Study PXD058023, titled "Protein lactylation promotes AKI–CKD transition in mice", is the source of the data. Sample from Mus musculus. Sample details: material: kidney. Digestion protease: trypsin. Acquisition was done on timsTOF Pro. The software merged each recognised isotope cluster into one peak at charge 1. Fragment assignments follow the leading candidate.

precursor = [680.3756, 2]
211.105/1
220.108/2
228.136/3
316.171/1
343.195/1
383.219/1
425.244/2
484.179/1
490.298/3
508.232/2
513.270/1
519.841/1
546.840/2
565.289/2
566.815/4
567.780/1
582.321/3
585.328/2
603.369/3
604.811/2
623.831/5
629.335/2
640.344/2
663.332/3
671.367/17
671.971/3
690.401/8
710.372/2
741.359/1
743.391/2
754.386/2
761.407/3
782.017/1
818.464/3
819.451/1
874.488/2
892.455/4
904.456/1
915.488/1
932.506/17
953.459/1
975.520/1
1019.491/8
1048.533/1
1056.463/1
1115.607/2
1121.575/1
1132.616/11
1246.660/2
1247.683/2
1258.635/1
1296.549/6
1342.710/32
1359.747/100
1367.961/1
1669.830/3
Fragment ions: 211.105 is b2-NH3, 228.136 is b2, 566.815 is y9 2+, 603.369 is y4, 623.831 is y10 2+, 671.367 is parent-H2O 2+, 690.401 is y5, 818.464 is y6, 915.488 is y7-NH3, 932.506 is y7, 1115.607 is y9-NH3, 1132.616 is y9, 1246.660 is y10, 1359.747 is parent
Best match: INSLNQSIK(hib)EK
P(correct): 60%
Next best: INSLNQSIKEK(hib) [25%]
Protein's organism: Mus musculus